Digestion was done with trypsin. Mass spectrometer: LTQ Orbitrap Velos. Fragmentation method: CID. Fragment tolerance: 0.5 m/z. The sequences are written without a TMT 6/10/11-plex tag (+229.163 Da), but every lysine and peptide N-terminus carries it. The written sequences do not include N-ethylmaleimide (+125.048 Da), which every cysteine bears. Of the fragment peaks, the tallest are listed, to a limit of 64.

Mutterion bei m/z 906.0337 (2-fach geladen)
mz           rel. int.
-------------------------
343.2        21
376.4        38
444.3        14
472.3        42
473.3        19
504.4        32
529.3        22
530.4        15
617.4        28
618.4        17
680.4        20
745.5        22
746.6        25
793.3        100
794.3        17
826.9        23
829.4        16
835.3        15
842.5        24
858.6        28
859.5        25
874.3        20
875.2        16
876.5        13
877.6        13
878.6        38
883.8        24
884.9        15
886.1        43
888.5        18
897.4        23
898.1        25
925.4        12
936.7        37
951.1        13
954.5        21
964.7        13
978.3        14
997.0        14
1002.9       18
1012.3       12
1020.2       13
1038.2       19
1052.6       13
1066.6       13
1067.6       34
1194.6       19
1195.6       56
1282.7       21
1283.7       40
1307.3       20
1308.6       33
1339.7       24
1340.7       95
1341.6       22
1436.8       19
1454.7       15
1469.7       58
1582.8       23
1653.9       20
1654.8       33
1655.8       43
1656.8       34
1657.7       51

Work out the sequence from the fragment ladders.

Since the precursor at m/z 906.0337 has charge 2+, its neutral mass is 1810.053 Da.

y-ion series, C-terminus onward, starting at 19.018 (water plus a proton):
y1 376.4: +357.4 = K(+229.16)
y2 504.4: +128.0 = Q
y3 617.4: +113.0 = L/I
y4 745.5: +128.1 = Q
y5 858.6: +113.1 = L/I
y(n) 1282.7: +424.1 = a gap, not read here
y(n) 1339.7: +57.0 = G
Step from the final y ion to the whole peptide (MH+): 471.4 = a gap, perhaps E + L/I, or N + Q, after taking off the terminal +229.16

From a start of one proton (1.007), the b ions read from the N-terminal end:
b1 343.2: +342.2 = L/I with the terminal +229.16
b2 472.3: +129.1 = E
b3 529.3: +57.0 = G
b(n) 1066.6: +537.3 = a gap, not read here
b(n) 1194.6: +128.0 = Q
From the last b ion to the whole peptide (MH+ - H2O): 598.4 = a gap, not read here

The steps fix LEG<gap 424.1>LQLQK, where a mass stands for residues that they leave open. Each L may be isoleucine.

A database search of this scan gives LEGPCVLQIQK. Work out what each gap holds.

- PC(nem)V: calculated 424.178, observed 424.1
Peptide mass: 1810.043 Da (calculated).

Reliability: 99%
Interpreted peaks: {"b2": 472.3, "y1": 376.4, "y2": 504.4, "y5": 858.6, "y3": 617.4, "y9": 1339.7, "b3": 529.3, "y4": 745.5, "b1": 343.2, "y8": 1282.7, "b8": 1194.6, "a2": 444.3, "b7": 1066.6}